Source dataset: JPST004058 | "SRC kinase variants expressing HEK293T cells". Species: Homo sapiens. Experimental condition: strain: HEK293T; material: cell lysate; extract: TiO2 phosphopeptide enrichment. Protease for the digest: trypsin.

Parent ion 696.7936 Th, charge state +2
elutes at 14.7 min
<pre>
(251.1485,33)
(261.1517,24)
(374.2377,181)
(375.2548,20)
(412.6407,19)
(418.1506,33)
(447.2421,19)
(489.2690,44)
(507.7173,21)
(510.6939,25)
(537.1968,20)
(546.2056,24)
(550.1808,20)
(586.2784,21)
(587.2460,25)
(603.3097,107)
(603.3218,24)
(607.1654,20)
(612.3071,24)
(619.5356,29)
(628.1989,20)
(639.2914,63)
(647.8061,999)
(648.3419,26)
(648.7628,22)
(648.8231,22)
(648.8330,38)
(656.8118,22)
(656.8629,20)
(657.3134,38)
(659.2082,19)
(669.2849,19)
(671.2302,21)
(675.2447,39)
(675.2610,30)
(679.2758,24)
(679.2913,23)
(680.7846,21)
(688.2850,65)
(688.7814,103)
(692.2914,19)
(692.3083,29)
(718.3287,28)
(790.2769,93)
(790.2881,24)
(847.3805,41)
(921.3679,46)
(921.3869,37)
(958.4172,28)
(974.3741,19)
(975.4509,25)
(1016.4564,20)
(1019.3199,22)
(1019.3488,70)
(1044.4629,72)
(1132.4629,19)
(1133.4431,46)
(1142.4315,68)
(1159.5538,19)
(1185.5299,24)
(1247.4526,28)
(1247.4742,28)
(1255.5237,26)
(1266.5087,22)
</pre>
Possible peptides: {"HLS[Phospho]QEDNDLNK": 0.99}
Modified residues: phosphorylation on S3
Elemental formula: C53H86N17O25P
Precursor mass error: +0.6 ppm
Matched intensity: 68%
Protein match: Coiled-coil domain-containing protein 82 (CCDC82, Q8N4S0)
Species: Homo sapiens
Residues whose order the peaks leave open: N10-K11
Identified fragments:
* 251.1485 = b2
* 261.1517 = y2
* 374.2377 = y3
* 418.1506 = b3
* 489.2690 = y4
* 546.2056 = b4
* 586.2784 = y5-NH3
* 603.3097 = y5
* 647.8061 = prec-H3PO4++
* 675.2447 = b5
* 688.2850 = prec-NH3++
* 688.7814 = prec-NH3++ 13C
* 692.2914 = b6-H3PO4
* 718.3287 = y6
* 790.2769 = b6
* 847.3805 = y7
* 921.3679 = b8-H3PO4
* 958.4172 = y8-NH3
* 975.4509 = y8
* 1019.3488 = b8
* 1044.4629 = y9-H3PO4
* 1142.4315 = y9
* 1255.5237 = y10